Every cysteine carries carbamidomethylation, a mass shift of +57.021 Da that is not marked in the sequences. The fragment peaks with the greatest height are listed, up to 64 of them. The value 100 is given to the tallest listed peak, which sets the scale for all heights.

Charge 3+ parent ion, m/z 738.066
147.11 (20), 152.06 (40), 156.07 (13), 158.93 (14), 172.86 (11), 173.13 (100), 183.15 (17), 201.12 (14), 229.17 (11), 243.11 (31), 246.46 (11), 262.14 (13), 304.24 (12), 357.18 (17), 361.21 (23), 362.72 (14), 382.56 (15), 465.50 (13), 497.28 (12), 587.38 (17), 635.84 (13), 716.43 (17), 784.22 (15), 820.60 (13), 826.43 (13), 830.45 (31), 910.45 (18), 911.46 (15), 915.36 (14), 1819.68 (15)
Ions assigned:
y(1) +K 147.11
y(2) +D 262.14
y(3) +V 361.21
y(5) +II 587.38
y(6) +E 716.43
y(7) +N 830.45
b(2) +SI 201.12
b(10)-H2O 910.45
a(2) 173.13
internal NQ 243.11
internal LNE 357.18
Possible identities:
1. SIGNAGLDISVNQLNEIIVDK | 90%
Elemental formula: C95H162N26O34; Calculated monoisotopic mass: 2211.1747 Da; Intensity explained: 52%; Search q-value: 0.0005; Source protein: Vitellogenin-1 (vit-1, P55155); Observed mass: 2211.176 Da; Order not shown by the fragments: S1-I2, G3-L14

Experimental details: Source species: Caenorhabditis elegans. The sample: material: whole worm lysate, RNA bait pulldown; time: gravid adult; medium: NGM plates with E. coli HB101. The peptides come from proteins digested with trypsin. Spectra were acquired on Q Exactive. Charge deconvolution was applied to those fragments whose charge was readable.